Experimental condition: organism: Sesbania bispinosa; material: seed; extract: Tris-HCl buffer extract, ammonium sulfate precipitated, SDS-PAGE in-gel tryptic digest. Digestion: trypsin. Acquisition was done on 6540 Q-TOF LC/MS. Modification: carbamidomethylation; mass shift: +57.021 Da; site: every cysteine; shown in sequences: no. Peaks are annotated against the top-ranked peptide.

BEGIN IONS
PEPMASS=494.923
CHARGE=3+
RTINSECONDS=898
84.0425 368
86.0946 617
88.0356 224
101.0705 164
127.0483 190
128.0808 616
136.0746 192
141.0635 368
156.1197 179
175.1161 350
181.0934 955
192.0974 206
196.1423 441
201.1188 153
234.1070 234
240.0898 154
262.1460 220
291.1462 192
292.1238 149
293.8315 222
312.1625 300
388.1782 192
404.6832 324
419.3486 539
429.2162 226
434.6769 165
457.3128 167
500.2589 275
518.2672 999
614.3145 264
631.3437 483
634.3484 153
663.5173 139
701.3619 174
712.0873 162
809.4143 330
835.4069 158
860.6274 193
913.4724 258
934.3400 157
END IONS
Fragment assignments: y1 at 175.12, y2 at 262.15, y4 at 518.27, y5 at 631.34, b2 at 292.12, y5-NH3 at 614.31, y8-H2O at 913.47, b3-NH3 at 388.18, imm. Q-NH3 at 84.04, imm. L/I at 86.09, imm. Q at 101.07, imm. Y at 136.07
Potential peptides: {"YQLFAQTLQQSR": "90%"}
Molecular formula: C66H103N19O20
Calculated mass: 1481.7627 Da
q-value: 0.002
Residues the ladder does not order: Y1-Q2, L3-T7